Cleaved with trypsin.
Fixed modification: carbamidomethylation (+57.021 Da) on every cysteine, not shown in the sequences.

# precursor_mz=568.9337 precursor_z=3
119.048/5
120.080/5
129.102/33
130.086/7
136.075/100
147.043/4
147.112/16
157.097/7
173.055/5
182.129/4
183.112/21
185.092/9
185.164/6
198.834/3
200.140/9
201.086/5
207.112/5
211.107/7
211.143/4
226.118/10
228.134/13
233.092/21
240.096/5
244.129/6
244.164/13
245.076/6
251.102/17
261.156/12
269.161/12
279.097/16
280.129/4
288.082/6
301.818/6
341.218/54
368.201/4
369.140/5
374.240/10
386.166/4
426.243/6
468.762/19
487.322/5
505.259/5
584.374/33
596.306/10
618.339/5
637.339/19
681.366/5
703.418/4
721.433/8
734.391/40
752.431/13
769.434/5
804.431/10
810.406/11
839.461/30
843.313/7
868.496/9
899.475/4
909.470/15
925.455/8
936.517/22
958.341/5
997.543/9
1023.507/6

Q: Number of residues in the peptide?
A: Peptide length = 14 residues.

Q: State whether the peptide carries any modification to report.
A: Nope.

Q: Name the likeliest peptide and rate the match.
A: {"YDGDEQEFHPILNK": "99%"}

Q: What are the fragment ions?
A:
* 136.075 = immonium Y
* 341.218 = int ILN
* 584.374 = y5
* 129.102 = y1-H2O
* 251.102 = a2
* 279.097 = b2
* 147.112 = y1
* 244.164 = y4++
* 261.156 = y2
* 374.240 = y3
* 997.543 = y8
* 868.496 = y7
* 721.433 = y6
* 130.086 = y1-NH3
* 288.082 = int DGD
* 244.129 = y2-NH3
* 426.243 = y7-NH3++
* 120.080 = immonium F
* 487.322 = y4